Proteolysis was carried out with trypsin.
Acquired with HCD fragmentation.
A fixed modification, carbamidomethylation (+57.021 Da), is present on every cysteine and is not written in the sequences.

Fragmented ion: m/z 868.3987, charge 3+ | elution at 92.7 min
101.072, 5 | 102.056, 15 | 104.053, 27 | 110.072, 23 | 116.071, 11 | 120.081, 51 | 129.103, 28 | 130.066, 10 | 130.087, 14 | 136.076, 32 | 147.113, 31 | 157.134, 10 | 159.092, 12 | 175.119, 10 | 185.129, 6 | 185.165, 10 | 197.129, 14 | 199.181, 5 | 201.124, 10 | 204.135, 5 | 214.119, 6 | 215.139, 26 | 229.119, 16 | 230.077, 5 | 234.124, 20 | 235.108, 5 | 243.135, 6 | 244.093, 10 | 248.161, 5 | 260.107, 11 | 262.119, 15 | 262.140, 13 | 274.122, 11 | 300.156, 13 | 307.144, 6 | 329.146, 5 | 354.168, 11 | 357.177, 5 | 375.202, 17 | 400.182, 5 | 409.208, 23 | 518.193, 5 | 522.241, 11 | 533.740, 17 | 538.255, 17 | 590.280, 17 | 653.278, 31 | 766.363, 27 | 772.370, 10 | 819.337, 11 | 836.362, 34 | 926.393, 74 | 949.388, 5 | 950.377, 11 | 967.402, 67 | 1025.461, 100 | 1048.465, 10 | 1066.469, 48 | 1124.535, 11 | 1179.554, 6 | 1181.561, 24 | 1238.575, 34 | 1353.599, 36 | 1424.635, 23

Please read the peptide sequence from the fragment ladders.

The precursor at m/z 868.3987, charge 3+, has a neutral mass of 2602.174 Da.

Series: y; read from: C-terminus; start: water plus a proton (19.018):
y1 147.113: +128.095 = K
y2 262.140: +115.027 = D
y3 409.208: +147.068 = F
y4 538.255: +129.047 = E
y5 653.278: +115.023 = D
y6 766.363: +113.085 = L/I
y7 926.393: +160.030 = C(+57.02)
y8 1025.461: +99.068 = V
y9 1124.535: +99.074 = V
y10 1181.561: +57.026 = G
y11 1238.575: +57.014 = G
y12 1353.599: +115.024 = D
y13 1424.635: +71.036 = A
Subtract the last y ion from the whole peptide (MH+): 1178.55 = a gap that this step does not resolve

Here is the b series, read from the N-terminus and starting from a proton (1.007):
b2 262.119: +261.112 = a gap that may be F + N (this step gives no order)
b3 375.202: +113.083 = L/I
b4 522.241: +147.039 = M(+15.99)
b 836.362: +314.121 = a gap that may be Q + W (this step gives no order)
b 967.402: +131.040 = M
b 1066.469: +99.067 = V
b 1179.554: +113.085 = L/I

The steps fix {261.112}LM[+15.9949]{314.121}MVLADGGVVCLDEFDK, where a mass stands for residues that they leave open. I and L are not distinguished.

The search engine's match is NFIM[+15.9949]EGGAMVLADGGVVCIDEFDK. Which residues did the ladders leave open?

Gap 261.112 -> NF (261.111)
Gap 314.121 -> EGGA (314.123)
Its calculated mass is 2602.175 Da, and the precursor gives 2602.174.

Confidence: firm
Peak labels: 102.056 is immonium E, 104.053 is immonium M, 120.081 is immonium F, 129.103 is y1-H2O, 130.087 is y1-NH3, 147.113 is y1, 157.134 is int(LA-CO), 185.129 is int(LA), 201.124 is int(ID-CO), 214.119 is int(GGV), 229.119 is int(ID), 230.077 is int(DGG), 234.124 is a2, 244.093 is int(EGG), 260.107 is int(VC), 262.119 is b2, 262.140 is y2, 274.122 is int(CI), 300.156 is int(LAD), 329.146 is int(DGGV), 357.177 is int(LADG), 375.202 is b3, 409.208 is y3, 518.193 is int(CIDE), 522.241 is b4, 538.255 is y4, 653.278 is y5, 766.363 is y6, 819.337 is b8-NH3, 836.362 is b8, 926.393 is y7, 949.388 is b9-H2O, 950.377 is b9-NH3, 967.402 is b9, 1025.461 is y8, 1048.465 is b10-H2O, 1066.469 is b10, 1124.535 is y9, 1179.554 is b11, 1181.561 is y10, 1238.575 is y11, 1353.599 is y12, 1424.635 is y13